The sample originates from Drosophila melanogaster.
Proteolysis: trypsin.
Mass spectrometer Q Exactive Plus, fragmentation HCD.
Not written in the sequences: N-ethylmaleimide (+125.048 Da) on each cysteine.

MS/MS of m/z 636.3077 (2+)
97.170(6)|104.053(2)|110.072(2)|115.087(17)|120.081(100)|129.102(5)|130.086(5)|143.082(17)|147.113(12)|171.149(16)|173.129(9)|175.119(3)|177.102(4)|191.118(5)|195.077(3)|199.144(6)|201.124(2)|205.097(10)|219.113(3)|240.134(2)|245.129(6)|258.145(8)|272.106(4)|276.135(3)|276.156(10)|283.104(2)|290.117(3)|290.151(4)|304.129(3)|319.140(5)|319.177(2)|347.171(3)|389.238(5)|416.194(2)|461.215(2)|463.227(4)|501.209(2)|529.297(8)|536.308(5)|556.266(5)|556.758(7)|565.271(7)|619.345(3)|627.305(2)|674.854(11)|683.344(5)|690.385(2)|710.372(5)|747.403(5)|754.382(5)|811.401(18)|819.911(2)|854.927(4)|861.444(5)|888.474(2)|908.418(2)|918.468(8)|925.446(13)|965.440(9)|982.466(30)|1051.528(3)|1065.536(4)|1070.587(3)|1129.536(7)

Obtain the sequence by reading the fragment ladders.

The precursor, m/z 636.3077 with charge state 2+, has neutral mass 1270.601 Da.

y-ion ladder, read starting at the C-terminus, from H2O plus a proton (19.018):
y1 147.113: +128.095 = K
y2 276.156: +129.043 = E
y3 389.238: +113.082 = L/I
y4 536.308: +147.070 = F
y5 683.344: +147.036 = M(+15.99)
y6 754.382: +71.038 = A
y7 811.401: +57.019 = G
y8 925.446: +114.045 = N
y9 982.466: +57.020 = G
y10 1129.536: +147.070 = F
From: last y ion; to: whole peptide (MH+); difference: 142.07 = a mass that would fit A + A

The b-ion series, read from the N-terminus, with a start of 1.007 (one proton):
b2 143.082: +142.075 = a mass that would fit A + A
b3 290.151: +147.069 = F
b4 347.171: +57.020 = G
b5 461.215: +114.044 = N

These singly charged ions give only part of the sequence: <gap 142.075>FGNGAM[Oxidation]FLEK. L stands for leucine or isoleucine, which have the same mass.

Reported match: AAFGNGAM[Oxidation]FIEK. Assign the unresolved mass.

Gap 142.075 -> AA (142.074)
The peptide's calculated mass is 1270.602 Da.

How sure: 99%
Peak annotations:
104.053,Imm-M
115.087,a2
120.081,Imm-F
129.102,y1-H2O
130.086,y1-NH3
143.082,b2
147.113,y1
177.102,int FG-CO
191.118,int AF-CO
205.097,int FG
219.113,int AF
258.145,y2-H2O
276.135,int AFG
276.156,y2
290.151,b3
319.140,int FGN
319.177,a4
347.171,b4
389.238,y3
461.215,b5
463.227,y8^2
501.209,b6-NH3
536.308,y4
556.266,y10-H2O^2
556.758,y10-NH3^2
565.271,y10^2
619.345,y5-CH4SO
627.305,prec-H2O^2
683.344,y5
690.385,y6-CH4SO
747.403,y7-CH4SO
754.382,y6
811.401,y7
861.444,y8-CH4SO
908.418,y8-NH3
918.468,y9-CH4SO
925.446,y8
965.440,y9-NH3
982.466,y9
1065.536,y10-CH4SO
1129.536,y10